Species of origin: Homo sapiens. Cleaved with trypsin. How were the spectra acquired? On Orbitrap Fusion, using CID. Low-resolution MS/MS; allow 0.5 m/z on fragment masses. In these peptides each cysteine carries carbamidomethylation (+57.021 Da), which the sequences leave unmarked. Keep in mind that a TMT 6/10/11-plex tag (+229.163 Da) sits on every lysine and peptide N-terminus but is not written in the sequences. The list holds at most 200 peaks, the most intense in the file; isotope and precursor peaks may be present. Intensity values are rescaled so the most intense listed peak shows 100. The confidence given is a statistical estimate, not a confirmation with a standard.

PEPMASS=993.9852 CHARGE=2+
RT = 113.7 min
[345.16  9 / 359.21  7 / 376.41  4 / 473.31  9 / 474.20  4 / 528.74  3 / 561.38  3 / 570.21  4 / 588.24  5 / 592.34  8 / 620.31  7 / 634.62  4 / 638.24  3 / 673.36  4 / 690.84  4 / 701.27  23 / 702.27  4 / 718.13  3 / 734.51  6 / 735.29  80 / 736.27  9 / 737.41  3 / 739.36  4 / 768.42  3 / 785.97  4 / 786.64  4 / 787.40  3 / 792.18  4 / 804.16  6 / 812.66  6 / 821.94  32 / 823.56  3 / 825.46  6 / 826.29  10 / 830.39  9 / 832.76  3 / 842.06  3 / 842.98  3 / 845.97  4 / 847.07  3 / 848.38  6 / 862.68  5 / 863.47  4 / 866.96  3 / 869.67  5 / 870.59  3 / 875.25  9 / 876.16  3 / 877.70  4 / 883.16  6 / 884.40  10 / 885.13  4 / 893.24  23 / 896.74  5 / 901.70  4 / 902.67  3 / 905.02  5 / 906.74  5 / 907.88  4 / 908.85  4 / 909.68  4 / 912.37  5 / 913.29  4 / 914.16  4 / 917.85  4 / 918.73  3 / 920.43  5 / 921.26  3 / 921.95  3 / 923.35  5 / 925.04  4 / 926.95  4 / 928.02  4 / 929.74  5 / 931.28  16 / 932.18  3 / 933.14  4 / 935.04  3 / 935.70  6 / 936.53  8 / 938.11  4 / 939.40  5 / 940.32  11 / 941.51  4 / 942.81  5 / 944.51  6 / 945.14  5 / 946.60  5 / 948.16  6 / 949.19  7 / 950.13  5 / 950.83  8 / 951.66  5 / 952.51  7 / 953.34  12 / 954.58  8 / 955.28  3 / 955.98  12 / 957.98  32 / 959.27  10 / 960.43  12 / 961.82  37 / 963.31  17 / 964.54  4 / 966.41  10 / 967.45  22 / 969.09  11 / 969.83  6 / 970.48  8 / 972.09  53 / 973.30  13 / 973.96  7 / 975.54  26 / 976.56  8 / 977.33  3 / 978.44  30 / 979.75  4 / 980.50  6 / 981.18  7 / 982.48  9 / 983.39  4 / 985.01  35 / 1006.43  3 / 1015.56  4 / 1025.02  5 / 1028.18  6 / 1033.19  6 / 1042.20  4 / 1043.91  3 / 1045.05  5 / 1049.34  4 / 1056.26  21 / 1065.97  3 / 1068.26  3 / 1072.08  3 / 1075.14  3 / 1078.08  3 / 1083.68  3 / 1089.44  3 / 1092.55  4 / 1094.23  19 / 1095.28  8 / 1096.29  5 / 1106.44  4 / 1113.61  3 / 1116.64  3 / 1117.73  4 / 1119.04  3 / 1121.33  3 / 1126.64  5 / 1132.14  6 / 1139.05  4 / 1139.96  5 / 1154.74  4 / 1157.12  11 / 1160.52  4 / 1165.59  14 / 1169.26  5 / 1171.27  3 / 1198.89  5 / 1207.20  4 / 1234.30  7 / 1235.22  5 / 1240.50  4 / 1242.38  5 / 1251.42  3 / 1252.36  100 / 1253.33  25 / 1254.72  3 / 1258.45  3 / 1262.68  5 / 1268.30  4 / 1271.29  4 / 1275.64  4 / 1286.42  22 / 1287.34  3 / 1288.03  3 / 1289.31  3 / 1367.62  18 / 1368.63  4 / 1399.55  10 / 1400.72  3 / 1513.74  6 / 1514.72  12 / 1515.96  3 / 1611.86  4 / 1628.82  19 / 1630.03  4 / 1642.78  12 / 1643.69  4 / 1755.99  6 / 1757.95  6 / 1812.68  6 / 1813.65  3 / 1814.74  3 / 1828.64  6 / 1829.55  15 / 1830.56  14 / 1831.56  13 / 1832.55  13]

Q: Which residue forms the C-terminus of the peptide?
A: Residue: arginine (R).

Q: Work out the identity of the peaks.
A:
- y(3), 345.16
- b(1), 359.21
- b(2), 473.31
- y(5), 588.24
- a(3), 592.34
- b(3), 620.31
- y(6), 701.27
- y(6) iso1, 702.27
- b(4)-NH3, 718.13
- b(4), 735.29
- b(4) iso1, 736.27
- b(5)-H2O, 804.16
- b(5), 821.94
- y(7), 830.39
- b(6)-H2O, 875.25
- b(6), 893.24
- y(8), 931.28
- y(8) iso1, 932.18
- precursor-H2O²⁺, 985.01
- b(7), 1056.26
- y(9), 1094.23
- y(9) iso1, 1095.28
- y(10), 1165.59
- y(11), 1252.36
- y(11) iso1, 1253.33
- b(9), 1286.42
- b(9) iso1, 1287.34
- y(12), 1367.62
- y(12) iso1, 1368.63
- b(10), 1399.55
- b(10) iso1, 1400.72
- y(13), 1514.72
- y(14), 1628.82
- b(12), 1642.78
- b(12) iso1, 1643.69
- b(14), 1812.68
- b(14) iso1, 1813.65

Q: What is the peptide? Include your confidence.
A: ENFDSAYTELNEIGR
Match confidence: 99%
Alternatives: none found

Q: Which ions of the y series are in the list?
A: y3, y5, y6, y7, y8, y9, y10, y11, y12, y13 and y14.

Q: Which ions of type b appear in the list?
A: b1, b2, b3, b4, b5, b6, b7, b9, b10, b12 and b14.